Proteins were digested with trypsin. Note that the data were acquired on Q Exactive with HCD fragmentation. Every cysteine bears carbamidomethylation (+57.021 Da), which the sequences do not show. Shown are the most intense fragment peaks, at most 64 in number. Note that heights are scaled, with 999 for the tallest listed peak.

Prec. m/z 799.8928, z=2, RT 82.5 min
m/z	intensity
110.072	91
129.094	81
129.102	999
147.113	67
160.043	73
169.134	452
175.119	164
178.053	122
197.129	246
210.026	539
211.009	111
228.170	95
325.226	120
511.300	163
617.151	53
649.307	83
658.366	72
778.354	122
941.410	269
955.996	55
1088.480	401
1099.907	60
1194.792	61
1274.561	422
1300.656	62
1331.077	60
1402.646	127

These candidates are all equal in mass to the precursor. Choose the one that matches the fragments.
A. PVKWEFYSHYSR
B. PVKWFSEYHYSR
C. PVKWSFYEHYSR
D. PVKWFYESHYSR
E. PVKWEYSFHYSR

Chosen: D (PVKWFYESHYSR).

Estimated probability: 0.99
Peak annotations: imm H (110.072), a2 (169.134), y1 (175.119), b2 (197.129), VK internal (228.170), b3 (325.226), b4 (511.300), y5 (649.307), b5 (658.366), y6 (778.354), y7 (941.410), y8 (1088.480), y9 (1274.561), y10 (1402.646)